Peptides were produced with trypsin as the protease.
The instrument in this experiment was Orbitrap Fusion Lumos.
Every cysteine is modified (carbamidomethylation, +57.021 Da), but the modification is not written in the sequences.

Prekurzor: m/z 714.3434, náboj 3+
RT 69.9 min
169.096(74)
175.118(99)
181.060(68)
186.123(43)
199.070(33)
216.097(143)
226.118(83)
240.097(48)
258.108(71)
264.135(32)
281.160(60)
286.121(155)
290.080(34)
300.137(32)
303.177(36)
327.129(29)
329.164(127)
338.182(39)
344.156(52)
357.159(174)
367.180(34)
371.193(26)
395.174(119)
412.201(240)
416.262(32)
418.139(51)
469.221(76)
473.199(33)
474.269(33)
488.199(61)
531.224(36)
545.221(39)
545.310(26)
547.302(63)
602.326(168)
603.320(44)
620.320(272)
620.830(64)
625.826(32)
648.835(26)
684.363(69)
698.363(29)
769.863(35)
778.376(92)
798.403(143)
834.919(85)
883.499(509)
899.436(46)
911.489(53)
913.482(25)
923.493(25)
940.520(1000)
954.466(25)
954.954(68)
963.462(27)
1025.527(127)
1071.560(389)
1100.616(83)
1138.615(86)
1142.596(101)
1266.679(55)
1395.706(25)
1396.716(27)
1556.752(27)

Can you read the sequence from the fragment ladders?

Since the precursor at m/z 714.3434 has charge 3+, its neutral mass is 2140.008 Da.

y-ion series, C-terminus onward, starting at 19.018 (water plus a proton):
y1 175.118: +156.100 = R
y2 303.177: +128.059 = Q
y3 416.262: +113.085 = L/I
y4 547.302: +131.040 = M
y5 684.363: +137.061 = H
y6 798.403: +114.040 = N
y7 911.489: +113.086 = L/I
y8 1025.527: +114.038 = N
y9 1138.615: +113.088 = L/I
y10 1266.679: +128.064 = Q
y11 1395.706: +129.027 = E
Delta (MH+ - last y): 745.31 = an unassigned stretch

Series: b; read from: N-terminus; start: a proton (1.007):
b2 216.097: +215.090 = a gap, perhaps N + T, or Q + S
b3 344.156: +128.059 = Q
b4 473.199: +129.043 = E

Between the cleavages of b 473.199 and y 1395.706, by the precursor mass: 273.12 = a gap, perhaps C(+57.02) + L/I, or S + W

These steps get as far as <gap 215.090>QE<gap 273.12>EQLNLNHMLQR, leaving the gaps open. L = Leu or Ile.

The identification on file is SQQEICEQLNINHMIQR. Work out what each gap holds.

SQ weighs 215.091, for the gap of 215.090.
IC(cam) weighs 273.115, for the gap of 273.12.
The whole peptide comes to 2140.015 Da, against 2140.008 measured.

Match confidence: 99%
Marked peaks: 175.118 = y1, 199.070 = b2-NH3, 216.097 = b2, 303.177 = y2, 327.129 = b3-NH3, 344.156 = b3, 371.193 = int(QEI), 416.262 = y3, 418.139 = int(CEQ), 473.199 = b4, 531.224 = int(QEIC), 547.302 = y4, 684.363 = y5, 698.363 = y11(2+), 769.863 = y12-NH3(2+), 778.376 = y12(2+), 798.403 = y6, 834.919 = y13(2+), 899.436 = y14(2+), 911.489 = y7, 954.466 = y15-H2O(2+), 954.954 = y15-NH3(2+), 963.462 = y15(2+), 1025.527 = y8, 1138.615 = y9, 1266.679 = y10, 1395.706 = y11, 1396.716 = y11+i